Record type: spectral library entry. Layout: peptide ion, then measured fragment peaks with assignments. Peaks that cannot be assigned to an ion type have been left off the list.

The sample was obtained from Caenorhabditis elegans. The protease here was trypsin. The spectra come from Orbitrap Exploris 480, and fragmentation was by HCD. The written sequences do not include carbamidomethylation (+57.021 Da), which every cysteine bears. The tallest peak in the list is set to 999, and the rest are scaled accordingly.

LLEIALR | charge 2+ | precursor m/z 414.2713
175.119	100	y1
185.129	13	int. IA
199.179	754	a2
215.138	51	int. LE-28
227.174	220	b2
243.134	48	int. LE
271.175	38	y2-17
288.202	32	y2
314.169	32	int. EIA
342.213	30	y3-17
356.218	39	b3
359.238	137	y3
472.322	259	y4
583.359	118	y5-18
601.364	999	y5
714.449	260	y6
Match probability: 0.99

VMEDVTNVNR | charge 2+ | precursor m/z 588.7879
175.118	138	y1
203.120	750	a2
231.114	258	b2
233.094	56	int. ME-28
245.076	67	int. ED
261.089	99	int. ME
272.134	34	y2-17
289.161	107	y2
376.115	91	int. MED
388.229	59	y3
475.185	85	b4
502.271	111	y4
603.318	496	y5
702.381	231	y6
817.410	431	y7
946.453	999	y8
1077.491	137	y9
Match probability: 0.99

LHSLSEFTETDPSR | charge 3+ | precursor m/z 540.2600
120.080	844	immonium F
173.127	91	int. SL-28
175.118	180	y1
180.104	106	y3^2
201.122	68	int. SL
213.085	63	int. DP
223.154	69	a2
251.148	283	b2
338.180	70	b3
359.202	999	y3
474.226	174	y4
575.273	397	y5
649.331	140	b6-18
667.337	268	b6
686.306	79	y6-18
704.312	300	y6
805.370	186	y7
814.401	108	b7
897.440	71	b8-18
Match probability: 0.99